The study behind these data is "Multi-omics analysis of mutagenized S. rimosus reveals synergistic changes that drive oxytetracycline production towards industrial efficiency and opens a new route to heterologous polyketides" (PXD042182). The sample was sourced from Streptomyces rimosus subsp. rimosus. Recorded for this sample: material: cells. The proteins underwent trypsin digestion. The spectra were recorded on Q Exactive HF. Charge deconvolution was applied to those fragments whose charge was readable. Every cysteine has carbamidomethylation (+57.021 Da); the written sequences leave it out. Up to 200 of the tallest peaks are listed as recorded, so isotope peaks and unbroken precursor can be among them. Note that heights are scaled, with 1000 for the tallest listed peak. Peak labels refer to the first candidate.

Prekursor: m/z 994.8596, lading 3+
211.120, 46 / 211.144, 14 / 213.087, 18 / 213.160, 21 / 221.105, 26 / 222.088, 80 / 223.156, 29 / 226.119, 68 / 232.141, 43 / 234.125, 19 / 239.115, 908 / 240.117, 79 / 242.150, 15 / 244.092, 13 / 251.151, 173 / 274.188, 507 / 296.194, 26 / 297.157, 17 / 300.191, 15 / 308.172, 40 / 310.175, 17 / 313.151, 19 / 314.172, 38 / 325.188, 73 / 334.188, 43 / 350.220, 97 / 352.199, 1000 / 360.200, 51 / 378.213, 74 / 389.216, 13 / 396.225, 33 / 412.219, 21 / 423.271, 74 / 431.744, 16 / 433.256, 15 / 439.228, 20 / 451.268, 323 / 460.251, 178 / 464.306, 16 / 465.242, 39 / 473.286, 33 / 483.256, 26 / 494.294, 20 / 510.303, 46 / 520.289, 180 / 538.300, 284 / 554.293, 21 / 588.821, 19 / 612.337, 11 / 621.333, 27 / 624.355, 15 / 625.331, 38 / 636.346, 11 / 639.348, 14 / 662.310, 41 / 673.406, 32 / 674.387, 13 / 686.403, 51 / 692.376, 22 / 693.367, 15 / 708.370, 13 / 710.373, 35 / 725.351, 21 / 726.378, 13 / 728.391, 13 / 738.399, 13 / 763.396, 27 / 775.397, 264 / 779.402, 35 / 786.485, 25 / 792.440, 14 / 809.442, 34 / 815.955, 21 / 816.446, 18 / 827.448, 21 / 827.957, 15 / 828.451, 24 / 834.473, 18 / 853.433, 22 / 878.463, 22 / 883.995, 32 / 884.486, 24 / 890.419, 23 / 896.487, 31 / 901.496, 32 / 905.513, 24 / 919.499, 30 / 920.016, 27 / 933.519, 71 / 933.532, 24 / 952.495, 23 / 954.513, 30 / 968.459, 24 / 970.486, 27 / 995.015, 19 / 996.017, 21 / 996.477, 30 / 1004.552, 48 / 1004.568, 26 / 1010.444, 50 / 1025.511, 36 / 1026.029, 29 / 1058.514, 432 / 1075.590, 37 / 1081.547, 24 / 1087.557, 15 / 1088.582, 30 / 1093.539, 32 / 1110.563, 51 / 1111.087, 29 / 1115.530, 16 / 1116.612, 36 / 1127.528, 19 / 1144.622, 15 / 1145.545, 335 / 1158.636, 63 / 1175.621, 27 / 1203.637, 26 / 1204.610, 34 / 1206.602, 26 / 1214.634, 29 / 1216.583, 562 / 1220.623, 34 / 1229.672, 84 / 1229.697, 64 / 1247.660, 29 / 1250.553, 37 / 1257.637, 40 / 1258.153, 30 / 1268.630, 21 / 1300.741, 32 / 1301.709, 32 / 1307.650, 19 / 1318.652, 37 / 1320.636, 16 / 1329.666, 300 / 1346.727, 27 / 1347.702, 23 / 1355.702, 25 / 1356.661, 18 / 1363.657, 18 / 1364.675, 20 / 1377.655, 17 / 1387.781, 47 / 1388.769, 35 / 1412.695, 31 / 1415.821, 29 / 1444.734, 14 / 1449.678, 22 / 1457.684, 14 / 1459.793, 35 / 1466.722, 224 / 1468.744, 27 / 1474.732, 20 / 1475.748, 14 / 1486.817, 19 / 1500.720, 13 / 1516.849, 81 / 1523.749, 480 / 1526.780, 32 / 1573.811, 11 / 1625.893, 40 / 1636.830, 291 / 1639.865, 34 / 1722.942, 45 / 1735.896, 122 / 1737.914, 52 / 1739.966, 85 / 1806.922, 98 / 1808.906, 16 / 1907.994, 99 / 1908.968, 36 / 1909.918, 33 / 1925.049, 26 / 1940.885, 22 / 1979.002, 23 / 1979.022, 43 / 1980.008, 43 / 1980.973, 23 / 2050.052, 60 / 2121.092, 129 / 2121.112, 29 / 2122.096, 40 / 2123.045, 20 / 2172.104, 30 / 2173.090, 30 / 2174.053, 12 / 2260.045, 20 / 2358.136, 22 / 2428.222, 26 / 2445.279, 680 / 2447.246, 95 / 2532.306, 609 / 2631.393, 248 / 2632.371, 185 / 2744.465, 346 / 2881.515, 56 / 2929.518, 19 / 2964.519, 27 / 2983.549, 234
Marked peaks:
274.188 y2 +VR
389.216 y3 +D
460.251 y4 +A
662.310 y6 +SD
775.397 y7 +L
890.419 y8 +D
1058.514 y10 +PA
1145.545 y11 +S
1216.583 y12 +A
1329.666 y13 +L
1466.722 y14 +H
1523.749 y15 +G
1636.830 y16 +L
1735.896 y17 +V
1806.922 y18 +A
1907.994 y19 +T
1979.022 y20 +A
2050.052 y21 +A
2121.092 y22 +A
2445.279 y25 +PQV
2532.306 y26 +S
2631.393 y27 +V
2744.465 y28 +L
2881.515 y29 +H
239.115 b2 +TH
352.199 b3 +L
451.268 b4 +V
538.300 b5 +S
431.744 b8^2 +PQV
933.519 b9 +A
1004.552 b10 +A
1075.590 b11 +A
588.821 b12^2 +T
1516.849 b16
883.995 b18^2 +HL
1925.049 b20 +AS
1127.528 y11-H2O
725.351 y14-NH3^2
1214.634 y25-NH3^2
221.105 b2-H2O
334.188 b3-H2O
433.256 b4-H2O
520.289 b5-H2O
1158.636 b12-H2O
1229.672 b13-H2O
211.120 a2
423.271 a4
510.303 a5
213.160 internal LV
223.156 internal HL-CO
226.119 internal PQ
242.150 internal VAA
251.151 internal HL
300.191 internal LVS
308.172 internal LGH
313.151 internal SPQ
325.188 internal PQV
350.220 internal HLV
396.225 internal PQVA
412.219 internal VSPQ
240.117 b2 M+1
2122.096 y22 M+1
Leading candidate: THLVSPQVAAATAVLGHLASPADLSDADVR [firm, 99%]
Modifications: none
Error: -0.0 ppm
Backbone bonds with an ion: 24 of 29
From protein: 3-isopropylmalate dehydratase large subunit (leuC2, A0ABY3YYR6)
Protein positions: 442-471
Precursor neutral mass: 2981.557 Da